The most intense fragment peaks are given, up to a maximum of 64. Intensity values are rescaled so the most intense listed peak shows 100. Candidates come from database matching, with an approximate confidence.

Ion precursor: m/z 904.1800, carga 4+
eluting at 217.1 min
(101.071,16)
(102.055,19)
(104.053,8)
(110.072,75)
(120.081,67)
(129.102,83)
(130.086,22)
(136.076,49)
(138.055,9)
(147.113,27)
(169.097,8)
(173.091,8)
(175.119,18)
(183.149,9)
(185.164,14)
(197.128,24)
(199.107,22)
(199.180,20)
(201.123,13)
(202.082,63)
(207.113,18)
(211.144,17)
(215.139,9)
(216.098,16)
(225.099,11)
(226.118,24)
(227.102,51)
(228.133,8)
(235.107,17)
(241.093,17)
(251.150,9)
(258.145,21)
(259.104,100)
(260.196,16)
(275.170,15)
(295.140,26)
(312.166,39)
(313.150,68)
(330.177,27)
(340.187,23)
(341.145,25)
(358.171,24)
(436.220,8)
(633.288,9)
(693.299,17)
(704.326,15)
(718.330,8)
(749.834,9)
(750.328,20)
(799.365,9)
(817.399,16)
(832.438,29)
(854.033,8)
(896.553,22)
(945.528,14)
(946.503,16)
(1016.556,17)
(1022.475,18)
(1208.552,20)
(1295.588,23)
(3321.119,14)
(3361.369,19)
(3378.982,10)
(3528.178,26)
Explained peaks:
  147.113 y1 +K
  260.196 y2 +L
  1022.475 y9
  1208.552 y10 +W
  1295.588 y11 +S
  202.082 b2 +SN
  259.104 b3 +G
  358.171 b4 +V
  129.102 y1-H2O
  130.086 y1-NH3
  241.093 b3-H2O
  341.145 b4-NH3
  330.177 a4
  340.187 internal LPE
  102.055 imm. E
  104.053 imm. M
  110.072 imm. H
  120.081 imm. F
Peptide candidates:
1) SNGVLPELFQ[Deamidated]C[Carbamidomethyl]HGTADELVLHSWAEETNSMLK, 60%
2) SNGVLPELFQC[Carbamidomethyl]HGTADELVLHSWAEETNSMLK as its M+1 isotope, 25%
Protein match: Lysophospholipase-like protein 1 (LYPLAL1, Q5VWZ2)
Location: 164-195
Species: Homo sapiens
Neutral mass: 3612.691 Da

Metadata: Sample source (organism): Homo sapiens. Sample conditions: strain: HUVEC (primary human umbilical vein endothelial cells); material: endothelial cells; treatment: interleukin 1-beta; extract: cytoplasmic fraction; method: Q Exactive, data-dependent acquisition, label-free. Proteins were digested with trypsin. These are HCD spectra.